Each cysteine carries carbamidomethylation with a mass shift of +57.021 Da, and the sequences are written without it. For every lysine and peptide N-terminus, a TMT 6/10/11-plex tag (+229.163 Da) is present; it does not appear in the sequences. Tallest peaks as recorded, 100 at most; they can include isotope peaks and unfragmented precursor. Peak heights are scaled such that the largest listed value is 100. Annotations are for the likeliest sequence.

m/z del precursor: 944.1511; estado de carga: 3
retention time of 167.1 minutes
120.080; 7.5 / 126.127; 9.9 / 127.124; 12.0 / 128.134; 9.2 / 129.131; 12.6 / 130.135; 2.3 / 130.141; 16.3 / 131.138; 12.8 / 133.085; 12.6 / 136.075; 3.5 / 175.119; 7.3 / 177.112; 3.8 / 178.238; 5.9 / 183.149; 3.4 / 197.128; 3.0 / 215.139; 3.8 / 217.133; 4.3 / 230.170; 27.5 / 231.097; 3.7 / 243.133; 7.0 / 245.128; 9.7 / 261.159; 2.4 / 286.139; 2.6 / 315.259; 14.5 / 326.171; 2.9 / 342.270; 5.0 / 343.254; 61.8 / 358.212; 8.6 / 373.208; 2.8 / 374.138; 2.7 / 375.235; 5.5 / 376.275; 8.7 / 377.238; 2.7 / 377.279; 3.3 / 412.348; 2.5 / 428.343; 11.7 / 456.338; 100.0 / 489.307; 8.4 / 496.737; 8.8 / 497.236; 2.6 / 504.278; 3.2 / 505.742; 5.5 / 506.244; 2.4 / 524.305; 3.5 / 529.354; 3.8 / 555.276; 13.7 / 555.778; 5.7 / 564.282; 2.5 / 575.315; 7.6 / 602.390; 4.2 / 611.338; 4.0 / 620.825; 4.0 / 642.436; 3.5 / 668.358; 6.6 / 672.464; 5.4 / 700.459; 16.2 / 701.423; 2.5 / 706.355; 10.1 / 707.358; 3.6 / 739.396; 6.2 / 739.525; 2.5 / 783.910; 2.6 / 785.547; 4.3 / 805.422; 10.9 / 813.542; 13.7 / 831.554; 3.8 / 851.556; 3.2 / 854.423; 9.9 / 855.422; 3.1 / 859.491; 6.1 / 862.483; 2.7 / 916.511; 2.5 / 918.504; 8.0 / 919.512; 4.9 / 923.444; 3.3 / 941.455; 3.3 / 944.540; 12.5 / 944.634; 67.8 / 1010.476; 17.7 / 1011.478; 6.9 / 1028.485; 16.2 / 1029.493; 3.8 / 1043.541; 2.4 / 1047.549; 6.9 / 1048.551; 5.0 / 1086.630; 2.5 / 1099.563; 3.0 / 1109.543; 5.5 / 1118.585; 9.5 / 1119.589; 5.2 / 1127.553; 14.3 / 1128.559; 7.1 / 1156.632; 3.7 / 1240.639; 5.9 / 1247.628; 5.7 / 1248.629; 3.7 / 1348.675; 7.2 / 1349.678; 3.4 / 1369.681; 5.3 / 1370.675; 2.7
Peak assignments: 175.119 is y1 +R, 375.235 is y3 +TV, 504.278 is y4 +E, 575.315 is y5 +A, 706.355 is y6 +M, 805.422 is y7 +V, 918.504 is y8 +L, 1047.549 is y9 +E, 1118.585 is y10 +A, 1247.628 is y11 +E, 1348.675 is y12 +T, 377.238 is b1 +F, 524.305 is b2 +F, 611.338 is b3 +S, 668.358 is b4 +G, 739.396 is b5 +A, 854.423 is b6 +D, 941.455 is b7 +S, 1028.485 is b8 +S, 1127.553 is b9 +V, 1240.639 is b10 +L, 1369.681 is b11 +E, 358.212 is y3-NH3, 923.444 is b7-H2O, 1010.476 is b8-H2O, 1109.543 is b9-H2O, 1099.563 is a9, 120.080 is imm(F), 230.170 is tag ion, 126.127 is reporter ion, 127.124 is reporter ion, 128.134 is reporter ion, 129.131 is reporter ion, 130.135 is reporter ion, 130.141 is reporter ion, 131.138 is reporter ion, 707.358 is y6 isotope, 855.422 is b6 isotope, 919.512 is y8 isotope, 1011.478 is b8-H2O isotope, 1029.493 is b8 isotope, 1048.551 is y9 isotope, 1119.589 is y10 isotope, 1128.559 is b9 isotope, 1248.629 is y11 isotope, 1349.678 is y12 isotope, 1370.675 is b11 isotope
Proposed sequence: FFSGADSSVLELTEAELVMAETVR
Confidence: 99%
Modified residues: only the fixed ones
Monoisotopic mass: 2829.4309 Da
Error: +0.2 ppm
Matched intensity: 42%
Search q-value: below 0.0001

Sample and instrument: The sample was taken from Felis catus. Conditions of this sample: material: kidney cortex. The proteins underwent trypsin digestion. Instrument of acquisition: Orbitrap Fusion Lumos.